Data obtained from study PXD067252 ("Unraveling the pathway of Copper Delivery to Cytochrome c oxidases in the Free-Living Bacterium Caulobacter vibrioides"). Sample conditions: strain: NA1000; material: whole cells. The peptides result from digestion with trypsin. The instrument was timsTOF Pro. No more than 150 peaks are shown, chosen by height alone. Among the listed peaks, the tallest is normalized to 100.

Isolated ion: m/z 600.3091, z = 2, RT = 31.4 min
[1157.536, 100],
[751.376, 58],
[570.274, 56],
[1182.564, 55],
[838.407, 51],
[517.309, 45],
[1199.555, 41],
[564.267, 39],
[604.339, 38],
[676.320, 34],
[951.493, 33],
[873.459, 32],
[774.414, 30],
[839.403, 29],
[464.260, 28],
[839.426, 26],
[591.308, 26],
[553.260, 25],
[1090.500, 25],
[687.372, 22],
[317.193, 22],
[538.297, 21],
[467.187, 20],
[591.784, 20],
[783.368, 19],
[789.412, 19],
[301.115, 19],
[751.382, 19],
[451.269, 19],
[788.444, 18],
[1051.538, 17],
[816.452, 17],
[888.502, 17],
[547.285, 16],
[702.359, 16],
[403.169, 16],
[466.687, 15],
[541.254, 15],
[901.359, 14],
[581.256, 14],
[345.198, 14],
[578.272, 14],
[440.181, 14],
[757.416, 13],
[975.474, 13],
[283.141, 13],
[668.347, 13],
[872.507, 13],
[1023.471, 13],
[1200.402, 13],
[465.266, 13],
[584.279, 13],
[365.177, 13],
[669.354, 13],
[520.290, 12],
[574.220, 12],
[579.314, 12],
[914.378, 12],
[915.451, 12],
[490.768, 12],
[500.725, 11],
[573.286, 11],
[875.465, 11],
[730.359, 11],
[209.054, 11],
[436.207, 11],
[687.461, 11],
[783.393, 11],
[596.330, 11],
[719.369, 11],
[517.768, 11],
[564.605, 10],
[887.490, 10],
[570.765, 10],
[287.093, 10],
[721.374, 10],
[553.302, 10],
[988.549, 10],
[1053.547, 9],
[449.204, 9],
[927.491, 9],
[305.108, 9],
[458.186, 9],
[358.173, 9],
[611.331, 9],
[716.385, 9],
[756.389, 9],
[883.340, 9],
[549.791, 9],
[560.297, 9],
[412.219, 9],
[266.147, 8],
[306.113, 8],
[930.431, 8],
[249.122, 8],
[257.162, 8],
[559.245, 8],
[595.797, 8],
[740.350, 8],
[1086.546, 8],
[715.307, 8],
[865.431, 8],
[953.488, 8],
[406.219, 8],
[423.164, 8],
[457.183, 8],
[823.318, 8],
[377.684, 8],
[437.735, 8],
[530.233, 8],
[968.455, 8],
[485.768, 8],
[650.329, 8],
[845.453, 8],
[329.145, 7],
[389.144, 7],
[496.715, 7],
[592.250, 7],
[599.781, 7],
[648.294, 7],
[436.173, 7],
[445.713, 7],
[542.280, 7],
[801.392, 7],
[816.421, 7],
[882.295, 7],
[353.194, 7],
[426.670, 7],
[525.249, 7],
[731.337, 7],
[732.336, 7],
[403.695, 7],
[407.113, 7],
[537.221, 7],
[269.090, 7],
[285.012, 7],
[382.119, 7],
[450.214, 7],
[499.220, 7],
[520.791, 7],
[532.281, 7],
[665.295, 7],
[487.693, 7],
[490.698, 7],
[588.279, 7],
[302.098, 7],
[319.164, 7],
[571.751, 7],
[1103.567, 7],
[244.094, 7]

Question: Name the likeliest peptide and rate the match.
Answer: FTLSM[Oxidation]SGATLR 99%

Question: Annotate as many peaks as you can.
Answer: 517.309 [y5]; 604.339 [y6]; 751.376 [y7]; 838.407 [y8]; 951.493 [y9]; 249.122 [b2]; 774.414 [y8-CH4SO]; 887.490 [y9-CH4SO]; 517.768 [y10-H2O²⁺]; 665.295 [b6-H2O]; 591.308 [precursor-H2O²⁺]; 839.403 [y8 13C]
Probably co-isolated: DDGQDGFFAAR, charge 2, m/z 599.76; its peaks: 317.193 [y3]; 464.260 [y4]; 611.331 [y5]; 668.347 [y6]; 968.455 [y9]